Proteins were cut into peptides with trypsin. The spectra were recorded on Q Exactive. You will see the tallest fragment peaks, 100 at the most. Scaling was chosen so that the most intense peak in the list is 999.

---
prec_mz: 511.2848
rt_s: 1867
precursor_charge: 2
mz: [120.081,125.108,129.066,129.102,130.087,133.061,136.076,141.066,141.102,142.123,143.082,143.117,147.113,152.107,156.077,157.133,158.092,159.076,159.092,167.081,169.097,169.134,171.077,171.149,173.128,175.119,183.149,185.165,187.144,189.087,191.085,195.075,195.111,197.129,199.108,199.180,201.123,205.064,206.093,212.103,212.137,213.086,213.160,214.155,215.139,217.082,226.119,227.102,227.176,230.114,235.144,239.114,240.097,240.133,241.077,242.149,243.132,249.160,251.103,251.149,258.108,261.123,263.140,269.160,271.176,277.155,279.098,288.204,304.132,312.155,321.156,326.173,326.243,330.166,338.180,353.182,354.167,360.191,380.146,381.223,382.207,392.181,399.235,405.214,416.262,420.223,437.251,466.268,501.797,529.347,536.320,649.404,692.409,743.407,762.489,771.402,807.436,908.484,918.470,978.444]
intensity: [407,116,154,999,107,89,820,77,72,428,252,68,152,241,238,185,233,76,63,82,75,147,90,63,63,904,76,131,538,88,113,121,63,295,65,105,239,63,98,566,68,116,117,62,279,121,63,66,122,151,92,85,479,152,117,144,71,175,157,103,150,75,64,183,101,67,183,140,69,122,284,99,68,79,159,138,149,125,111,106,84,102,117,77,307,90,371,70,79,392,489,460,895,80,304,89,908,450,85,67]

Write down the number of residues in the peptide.
Its length is 8 residues.

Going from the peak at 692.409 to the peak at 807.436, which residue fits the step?
The step is 115.027; aspartate (D) has residue mass 115.027 and matches it.

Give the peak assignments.
175.119 y1
288.204 y2
416.262 y3
529.347 y4
692.409 y5
807.436 y6
908.484 y7
215.139 b2
330.166 b3
158.092 y1-NH3
271.176 y2-NH3
399.235 y3-NH3
197.129 b2-H2O
312.155 b3-H2O
187.144 a2
380.146 TDY internal
392.181 DYI internal
405.214 YIQ internal
136.076 imm(Y)

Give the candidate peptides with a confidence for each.
LTDYIQIR (90%)

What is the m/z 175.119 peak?
Ion: y1. m/z: 175.119. Corresponds to the last residue (R), charge 1+.